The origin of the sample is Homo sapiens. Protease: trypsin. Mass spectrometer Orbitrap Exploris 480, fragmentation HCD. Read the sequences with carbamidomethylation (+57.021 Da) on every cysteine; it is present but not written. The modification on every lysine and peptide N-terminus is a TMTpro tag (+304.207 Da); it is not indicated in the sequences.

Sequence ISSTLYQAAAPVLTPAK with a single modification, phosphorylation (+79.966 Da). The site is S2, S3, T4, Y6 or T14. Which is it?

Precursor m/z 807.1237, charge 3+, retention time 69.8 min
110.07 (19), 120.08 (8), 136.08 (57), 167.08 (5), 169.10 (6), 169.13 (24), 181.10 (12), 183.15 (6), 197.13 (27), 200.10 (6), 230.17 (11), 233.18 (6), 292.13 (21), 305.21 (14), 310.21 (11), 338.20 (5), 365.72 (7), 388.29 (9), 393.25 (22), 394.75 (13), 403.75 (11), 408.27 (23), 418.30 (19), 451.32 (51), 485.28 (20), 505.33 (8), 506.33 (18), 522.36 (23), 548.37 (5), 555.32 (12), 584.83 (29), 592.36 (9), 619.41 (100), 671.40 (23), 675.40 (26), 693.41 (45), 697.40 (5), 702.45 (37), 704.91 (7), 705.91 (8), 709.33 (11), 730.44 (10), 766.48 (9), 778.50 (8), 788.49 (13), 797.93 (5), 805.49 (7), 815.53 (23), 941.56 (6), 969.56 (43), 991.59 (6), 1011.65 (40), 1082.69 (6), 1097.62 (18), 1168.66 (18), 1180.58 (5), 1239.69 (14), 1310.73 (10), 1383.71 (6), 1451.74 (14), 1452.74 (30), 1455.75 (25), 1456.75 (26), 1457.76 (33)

Judged by b6 at 969.56, b7 at 1097.62 and b8 at 1168.66, the fit is to T14 and not to Y6. Fits T14, not T4: b4 at 693.41, b6 at 969.56 and b7 at 1097.62. For b4 at 693.41, b6 at 969.56 and b7 at 1097.62, T14 gives a match and placement on S3 gives none. Position of the modification: T14. Written out: ISSTLYQAAAPVLT[+79.9663]PAK.

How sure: 0.99
Peak labels: {"imm(Y)": 136.08, "int(AP)": 169.10, "int(PV-CO)": 169.13, "int(PV)": 197.13, "int(QA)": 200.10, "int(YQ)": 292.13, "tag ion": 305.21, "y3++": 310.21, "y5-H3PO4++": 408.27, "b1": 418.30, "y1": 451.32, "b2": 505.33, "y7-H3PO4++": 506.33, "y2": 522.36, "y7++": 555.32, "b3": 592.36, "y3": 619.41, "b4-H2O": 675.40, "b4": 693.41, "y4-H3PO4": 702.45, "b5-H2O": 788.49, "y5-H3PO4": 815.53, "a6": 941.56, "b6": 969.56, "y7-H3PO4": 1011.65, "y8-H3PO4": 1082.69, "b7": 1097.62, "b8": 1168.66, "b9": 1239.69, "b10": 1310.73}